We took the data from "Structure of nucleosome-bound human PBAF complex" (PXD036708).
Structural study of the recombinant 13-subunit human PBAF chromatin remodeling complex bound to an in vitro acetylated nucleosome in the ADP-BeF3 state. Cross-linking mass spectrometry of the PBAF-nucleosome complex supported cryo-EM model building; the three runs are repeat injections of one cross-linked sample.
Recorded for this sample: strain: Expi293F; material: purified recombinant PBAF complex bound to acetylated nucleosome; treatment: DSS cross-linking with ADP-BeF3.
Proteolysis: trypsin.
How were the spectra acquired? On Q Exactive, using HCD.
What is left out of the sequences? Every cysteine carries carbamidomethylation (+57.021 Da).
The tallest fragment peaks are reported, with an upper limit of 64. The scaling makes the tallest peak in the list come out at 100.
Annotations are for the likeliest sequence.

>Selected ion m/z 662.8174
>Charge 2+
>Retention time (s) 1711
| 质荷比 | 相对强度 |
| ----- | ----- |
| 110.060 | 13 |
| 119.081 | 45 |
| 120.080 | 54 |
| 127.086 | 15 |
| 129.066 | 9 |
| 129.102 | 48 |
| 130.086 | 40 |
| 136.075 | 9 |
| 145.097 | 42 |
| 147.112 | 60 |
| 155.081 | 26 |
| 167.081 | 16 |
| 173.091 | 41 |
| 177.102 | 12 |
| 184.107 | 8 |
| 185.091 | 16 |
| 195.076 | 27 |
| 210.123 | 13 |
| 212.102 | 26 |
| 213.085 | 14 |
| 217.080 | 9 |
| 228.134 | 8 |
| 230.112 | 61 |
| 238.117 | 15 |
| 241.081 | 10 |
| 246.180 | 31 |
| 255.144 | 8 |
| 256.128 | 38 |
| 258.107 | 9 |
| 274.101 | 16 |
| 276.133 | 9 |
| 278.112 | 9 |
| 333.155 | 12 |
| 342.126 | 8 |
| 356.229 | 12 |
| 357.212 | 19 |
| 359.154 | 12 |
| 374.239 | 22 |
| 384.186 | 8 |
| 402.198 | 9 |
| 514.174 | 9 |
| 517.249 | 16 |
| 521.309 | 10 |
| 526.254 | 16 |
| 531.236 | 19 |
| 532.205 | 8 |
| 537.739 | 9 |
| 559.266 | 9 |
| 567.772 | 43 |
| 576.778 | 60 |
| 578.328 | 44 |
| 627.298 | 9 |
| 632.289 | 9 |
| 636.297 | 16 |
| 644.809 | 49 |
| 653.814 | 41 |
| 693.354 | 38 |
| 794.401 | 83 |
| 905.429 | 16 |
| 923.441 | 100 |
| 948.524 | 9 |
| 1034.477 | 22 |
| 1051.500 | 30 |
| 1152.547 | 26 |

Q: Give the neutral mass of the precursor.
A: Neutral mass = 2 × (m/z − 1.00728) = 1323.620 Da.

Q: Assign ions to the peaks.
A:
m/z 147.112: y1
m/z 246.180: y2
m/z 374.239: y3
m/z 521.309: y4
m/z 578.328: y5
m/z 693.354: y6
m/z 794.401: y7
m/z 923.441: y8
m/z 1051.500: y9
m/z 526.254: y9(2+)
m/z 1152.547: y10
m/z 576.778: y10(2+)
m/z 627.298: y11(2+)
m/z 173.091: b2
m/z 402.198: b4
m/z 531.236: b5
m/z 632.289: b6
m/z 129.102: y1-H2O
m/z 130.086: y1-NH3
m/z 356.229: y3-H2O
m/z 357.212: y3-NH3
m/z 905.429: y8-H2O
m/z 1034.477: y9-NH3
m/z 517.249: y9-H2O(2+)
m/z 567.772: y10-H2O(2+)
m/z 155.081: b2-H2O
m/z 256.128: b3-H2O
m/z 384.186: b4-H2O
m/z 145.097: a2
m/z 653.814: prec-H2O(2+)
m/z 212.102: internal TQ-H2O
m/z 217.080: internal TD
m/z 228.134: internal QV
m/z 230.112: internal TQ
m/z 258.107: internal QE
m/z 274.101: internal TDG
m/z 276.133: internal FQ
m/z 333.155: internal GFQ
m/z 359.154: internal TQE
m/z 120.080: imm. F

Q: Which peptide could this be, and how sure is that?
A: ATTQETDGFQVK, probability 99%

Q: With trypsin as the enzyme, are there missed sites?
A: There are none.

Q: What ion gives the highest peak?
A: m/z 923.441 is due to y8, that is, the last 8 residues (ETDGFQVK), charge 1+.

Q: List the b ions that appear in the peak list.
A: b2, b4, b5 and b6.

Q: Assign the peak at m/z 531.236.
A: m/z 531.236, ion b5, the first 5 residues (ATTQE), charge 1+.